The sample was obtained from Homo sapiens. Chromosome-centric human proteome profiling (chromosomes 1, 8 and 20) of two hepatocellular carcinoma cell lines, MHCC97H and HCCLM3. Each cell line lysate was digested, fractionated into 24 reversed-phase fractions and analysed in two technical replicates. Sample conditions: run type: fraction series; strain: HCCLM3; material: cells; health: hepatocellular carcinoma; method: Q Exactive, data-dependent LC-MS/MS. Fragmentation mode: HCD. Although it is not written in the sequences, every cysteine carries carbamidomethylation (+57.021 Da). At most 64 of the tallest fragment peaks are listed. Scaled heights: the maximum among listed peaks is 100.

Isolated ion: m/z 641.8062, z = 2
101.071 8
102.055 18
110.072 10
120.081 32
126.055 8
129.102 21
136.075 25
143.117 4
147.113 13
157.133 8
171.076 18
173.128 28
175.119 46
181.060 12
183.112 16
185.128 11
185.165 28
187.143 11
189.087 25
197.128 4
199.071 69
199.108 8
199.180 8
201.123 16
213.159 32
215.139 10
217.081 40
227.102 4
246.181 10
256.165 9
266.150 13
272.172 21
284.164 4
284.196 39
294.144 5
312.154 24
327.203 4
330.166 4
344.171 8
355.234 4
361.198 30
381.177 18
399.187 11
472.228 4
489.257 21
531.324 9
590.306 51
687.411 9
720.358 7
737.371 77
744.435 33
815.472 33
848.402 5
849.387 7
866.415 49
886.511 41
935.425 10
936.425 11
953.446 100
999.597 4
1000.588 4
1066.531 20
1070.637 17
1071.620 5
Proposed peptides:
* ESLSEFTQWR 99%
Modified residues: none | Formula: C57H83N15O19 | Calculated monoisotopic mass: 1281.5990 Da | Mass error: -0.9 ppm | Intensity explained: 57% | Organism: Homo sapiens | Neutral mass: 1281.598 Da
Ion assignments: 101.071 [Imm-Q]; 102.055 [a1]; 120.081 [Imm-F]; 173.128 [int(SL-CO)]; 175.119 [y1]; 183.112 [int(SL-H2O)]; 189.087 [a2]; 199.071 [b2-H2O]; 201.123 [int(SL)]; 217.081 [b2]; 312.154 [b3-H2O]; 330.166 [b3]; 344.171 [y2-NH3]; 361.198 [y2]; 399.187 [b4-H2O]; 472.228 [y3-NH3]; 489.257 [y3]; 590.306 [y4]; 737.371 [y5]; 848.402 [y6-H2O]; 849.387 [y6-NH3]; 866.415 [y6]; 936.425 [y7-NH3]; 953.446 [y7]; 1066.531 [y8]